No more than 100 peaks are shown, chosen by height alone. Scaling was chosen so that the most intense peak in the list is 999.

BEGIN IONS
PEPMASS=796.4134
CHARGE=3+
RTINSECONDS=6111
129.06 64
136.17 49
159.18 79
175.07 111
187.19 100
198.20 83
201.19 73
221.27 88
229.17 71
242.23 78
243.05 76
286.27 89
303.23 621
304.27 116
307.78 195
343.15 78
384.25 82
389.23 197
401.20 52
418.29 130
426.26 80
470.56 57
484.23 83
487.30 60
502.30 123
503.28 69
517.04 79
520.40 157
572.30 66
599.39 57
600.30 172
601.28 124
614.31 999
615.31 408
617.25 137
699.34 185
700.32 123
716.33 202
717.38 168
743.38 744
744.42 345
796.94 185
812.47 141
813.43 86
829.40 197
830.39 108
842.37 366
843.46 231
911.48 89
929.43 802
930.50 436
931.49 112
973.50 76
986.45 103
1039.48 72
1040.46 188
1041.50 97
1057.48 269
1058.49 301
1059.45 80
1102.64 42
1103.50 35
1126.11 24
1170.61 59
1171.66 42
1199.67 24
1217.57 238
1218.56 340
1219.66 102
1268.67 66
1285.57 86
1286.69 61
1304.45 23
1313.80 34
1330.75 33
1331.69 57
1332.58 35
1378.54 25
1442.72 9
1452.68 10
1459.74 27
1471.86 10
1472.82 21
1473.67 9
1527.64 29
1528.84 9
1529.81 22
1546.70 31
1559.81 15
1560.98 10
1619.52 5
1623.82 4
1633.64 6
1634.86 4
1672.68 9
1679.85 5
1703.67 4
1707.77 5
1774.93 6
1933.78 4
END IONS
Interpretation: FGQNGLVISSVDIQSVEPVDQR, confident, 99%
PTMs: none
Molecular formula: C103H167N29O36
Calculated mass: 2386.2129 Da
Precursor mass error: +2.3 ppm
Explained intensity: 67%
Bond coverage: 14 of 21
Observed mass: 2386.218 Da
Annotated peaks: y1 (175.07), y2 (303.23), y5++ (307.78), y3-NH3 (401.20), y3 (418.29), b10++ (502.30), b6-H2O (599.39), b12-H2O++ or b6-NH3 (600.30), y5 (614.31), y5 13C (615.31), b6 (617.25), b7-NH3 (699.34), b7 (716.33), y6 (743.38), y6 13C (744.42), b8-NH3 (812.47), b8-NH3 13C (813.43), b8 (829.40), b8 13C (830.39), y7 (842.37), y7 13C (843.46), y8-H2O (911.48), y8 (929.43), y8 13C (930.50), b10-NH3 (986.45), y9-H2O (1039.48), y9-NH3 (1040.46), y9-NH3 13C (1041.50), y9 (1057.48), b11 (1102.64), b11 13C (1103.50), y10 (1170.61), y10 13C (1171.66), b12-H2O (1199.67), b12 (1217.57), y11-NH3 (1268.67), y11 (1285.57), y11 13C (1286.69), b13 (1330.75)

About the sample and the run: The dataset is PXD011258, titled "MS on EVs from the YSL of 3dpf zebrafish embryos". Origin (species): Danio rerio. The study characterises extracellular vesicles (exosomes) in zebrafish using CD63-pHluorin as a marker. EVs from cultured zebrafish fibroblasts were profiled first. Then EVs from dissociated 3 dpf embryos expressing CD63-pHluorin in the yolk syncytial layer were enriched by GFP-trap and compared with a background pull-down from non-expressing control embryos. Recorded for this sample: material: extracellular vesicles. The proteins had been digested by trypsin. The instrument in this experiment was LTQ Orbitrap; ions were fragmented by HCD. Fragment m/z values are accurate only to about 0.5.